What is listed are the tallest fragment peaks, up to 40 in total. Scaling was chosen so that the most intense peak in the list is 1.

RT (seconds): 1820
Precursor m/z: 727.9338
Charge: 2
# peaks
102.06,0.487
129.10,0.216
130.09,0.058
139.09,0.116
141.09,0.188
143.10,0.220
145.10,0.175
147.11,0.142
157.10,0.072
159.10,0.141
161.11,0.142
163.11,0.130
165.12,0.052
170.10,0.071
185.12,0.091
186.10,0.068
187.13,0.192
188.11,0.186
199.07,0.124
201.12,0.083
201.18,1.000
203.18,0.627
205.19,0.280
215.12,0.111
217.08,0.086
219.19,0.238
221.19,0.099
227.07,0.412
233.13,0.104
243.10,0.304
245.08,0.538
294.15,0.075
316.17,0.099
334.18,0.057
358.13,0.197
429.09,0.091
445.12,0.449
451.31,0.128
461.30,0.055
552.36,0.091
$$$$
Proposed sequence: [Acetyl]-AEDIK[iTRAQ8plex]TK[iTRAQ8plex], 0.85
Mods: acetylation on the N-terminus, an iTRAQ 8-plex tag on K5 and an iTRAQ 8-plex tag on K7
Monoisotopic mass: 1453.8602 Da
Mass error: -4.9 ppm
Bond coverage: 4 of 6
Source protein: Cytochrome c oxidase subunit 6B1 (Cox6b1, A6JA04)
Location: 2-8
Precursor neutral mass: 1453.853 Da
Residues whose order the peaks leave open: A1-E2, I4-K5
Peak assignments:
451.31 → y1
552.36 → y2
243.10 → b2
358.13 → b3
102.06 → E immonium

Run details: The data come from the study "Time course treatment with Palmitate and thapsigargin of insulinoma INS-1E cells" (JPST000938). The sample was sourced from Rattus rattus. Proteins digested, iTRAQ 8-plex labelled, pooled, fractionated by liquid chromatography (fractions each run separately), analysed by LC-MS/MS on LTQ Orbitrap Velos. Sample details: material: INS-1E insulinoma cells; strain: INS-1E. Enzymatic digestion was performed using trypsin. These are HCD spectra acquired on LTQ Orbitrap Velos.